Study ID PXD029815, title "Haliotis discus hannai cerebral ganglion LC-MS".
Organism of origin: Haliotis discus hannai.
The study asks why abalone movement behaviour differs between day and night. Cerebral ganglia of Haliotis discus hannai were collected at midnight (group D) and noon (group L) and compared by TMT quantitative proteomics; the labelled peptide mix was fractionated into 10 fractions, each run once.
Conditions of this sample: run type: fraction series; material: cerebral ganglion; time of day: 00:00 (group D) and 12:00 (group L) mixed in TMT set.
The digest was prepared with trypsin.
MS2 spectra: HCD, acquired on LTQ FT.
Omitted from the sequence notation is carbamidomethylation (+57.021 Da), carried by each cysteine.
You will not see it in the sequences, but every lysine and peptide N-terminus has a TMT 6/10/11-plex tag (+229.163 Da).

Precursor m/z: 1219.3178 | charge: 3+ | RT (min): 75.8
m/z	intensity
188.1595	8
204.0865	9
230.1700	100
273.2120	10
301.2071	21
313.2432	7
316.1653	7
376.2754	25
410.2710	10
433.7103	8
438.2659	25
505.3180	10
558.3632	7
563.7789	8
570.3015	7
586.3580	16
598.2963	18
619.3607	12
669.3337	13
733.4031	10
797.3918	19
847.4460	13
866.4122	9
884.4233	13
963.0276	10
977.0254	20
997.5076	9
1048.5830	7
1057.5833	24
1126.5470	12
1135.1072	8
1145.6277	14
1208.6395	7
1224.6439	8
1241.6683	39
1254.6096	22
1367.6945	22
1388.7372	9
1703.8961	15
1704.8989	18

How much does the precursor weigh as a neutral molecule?
In daltons, 3654.932, from (m/z − 1.00728) × 3.

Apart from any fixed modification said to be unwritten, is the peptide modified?
No modifications to list.

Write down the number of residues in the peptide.
Its length is 26 residues.

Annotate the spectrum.
376.2754 y1, 505.3180 y2, 619.3607 y3, 733.4031 y4, 847.4460 y5, 1057.5833 y7, 1241.6683 y9, 1388.7372 y10, 1703.8961 y13, 301.2071 b1, 438.2659 b2, 598.2963 b3, 669.3337 b4, 797.3918 b5, 884.4233 b6, 997.5076 b7, 1126.5470 b8, 563.7789 b8++, 1254.6096 b9, 1367.6945 b10, 977.0254 b13++, 1224.6439 y9-NH3, 866.4122 b6-H2O, 433.7103 b6-H2O++, 273.2120 a1, 410.2710 a2, 570.3015 a3, 316.1653 int PFA, 586.3580 int PMK, 230.1700 tag ion, 1704.8989 y13 isotope

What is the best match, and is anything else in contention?
AHCAQSIEQLPMKPFAFPSPLNNNEK, confident

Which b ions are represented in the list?
b1, b2, b3, b4, b5, b6, b7, b8, b9, b10 and b13.